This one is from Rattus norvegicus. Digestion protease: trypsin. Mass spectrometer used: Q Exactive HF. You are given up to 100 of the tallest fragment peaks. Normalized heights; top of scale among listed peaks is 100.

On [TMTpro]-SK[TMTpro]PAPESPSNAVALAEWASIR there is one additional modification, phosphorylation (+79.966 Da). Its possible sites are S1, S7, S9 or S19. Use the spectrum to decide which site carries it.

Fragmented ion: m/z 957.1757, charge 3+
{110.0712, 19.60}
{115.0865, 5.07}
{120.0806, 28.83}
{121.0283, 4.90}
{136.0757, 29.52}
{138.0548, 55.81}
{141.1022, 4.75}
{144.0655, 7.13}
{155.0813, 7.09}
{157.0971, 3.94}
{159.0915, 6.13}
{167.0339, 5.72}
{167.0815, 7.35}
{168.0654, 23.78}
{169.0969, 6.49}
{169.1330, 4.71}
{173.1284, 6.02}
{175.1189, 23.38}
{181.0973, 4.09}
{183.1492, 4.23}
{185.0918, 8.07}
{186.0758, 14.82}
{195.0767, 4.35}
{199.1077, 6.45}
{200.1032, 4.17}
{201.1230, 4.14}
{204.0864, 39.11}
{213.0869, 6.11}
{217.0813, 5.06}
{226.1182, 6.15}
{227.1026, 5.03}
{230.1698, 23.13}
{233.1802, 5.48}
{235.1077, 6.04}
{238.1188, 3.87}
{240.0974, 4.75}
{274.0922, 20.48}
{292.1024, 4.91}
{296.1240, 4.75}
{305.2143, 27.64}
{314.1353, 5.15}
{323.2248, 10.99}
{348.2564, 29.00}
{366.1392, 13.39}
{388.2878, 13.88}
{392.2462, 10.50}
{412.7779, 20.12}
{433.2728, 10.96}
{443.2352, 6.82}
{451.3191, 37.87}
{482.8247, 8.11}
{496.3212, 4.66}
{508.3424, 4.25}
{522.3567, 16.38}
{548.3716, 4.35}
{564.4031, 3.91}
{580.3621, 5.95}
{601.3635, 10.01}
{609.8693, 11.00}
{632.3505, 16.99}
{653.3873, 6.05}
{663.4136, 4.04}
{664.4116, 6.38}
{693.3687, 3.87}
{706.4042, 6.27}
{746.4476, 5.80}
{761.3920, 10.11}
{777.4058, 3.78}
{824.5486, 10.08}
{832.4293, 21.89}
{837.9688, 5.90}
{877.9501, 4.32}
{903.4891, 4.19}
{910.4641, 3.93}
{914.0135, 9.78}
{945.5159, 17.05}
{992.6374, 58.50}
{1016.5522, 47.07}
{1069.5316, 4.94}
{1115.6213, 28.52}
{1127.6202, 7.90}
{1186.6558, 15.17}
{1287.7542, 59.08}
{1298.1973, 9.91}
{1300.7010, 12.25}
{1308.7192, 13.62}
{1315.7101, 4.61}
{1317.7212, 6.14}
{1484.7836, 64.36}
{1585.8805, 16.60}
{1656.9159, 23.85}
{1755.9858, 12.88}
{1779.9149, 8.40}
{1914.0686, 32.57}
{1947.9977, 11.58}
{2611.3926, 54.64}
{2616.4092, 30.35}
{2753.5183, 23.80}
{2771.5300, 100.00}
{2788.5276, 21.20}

Take b7^2 at 693.3687 and y14 at 1484.7836: this evidence fits S7 and not S9. The fragment evidence, b2^2 at 412.7779, b6^2 at 609.8693 and b4 at 992.6374, agrees with S7 but not with S1. y9 at 1016.5522, y10 at 1115.6213 and y14 at 1484.7836 can be matched with the modification on S7, but not with it on S19. [TMTpro]-SK[TMTpro]PAPES[Phospho]PSNAVALAEWASIR, with S7 as the site.

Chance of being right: 98%
Peak annotations: y14 at 1484.7836; b7-H3PO4 at 1287.7542; b4 at 992.6374; y9 at 1016.5522; y10 at 1115.6213; intact tag at 305.2143; b11-H3PO4 at 1656.9159; y1 at 175.1189; y7 at 832.4293; b2^2 at 412.7779; y8 at 945.5159; y5 at 632.3505; b10-H3PO4 at 1585.8805; y11 at 1186.6558; b12-H3PO4 at 1755.9858; y12 at 1300.7010; y19-H3PO4 at 1947.9977; b6^2 at 609.8693; b1 at 392.2462; y6 at 761.3920; b2 at 824.5486; b13-H3PO4^2 at 914.0135; y17-H3PO4 at 1779.9149; imm(W) at 159.0915; b11^2 at 877.9501; b7^2 at 693.3687; y15-H3PO4^2 at 777.4058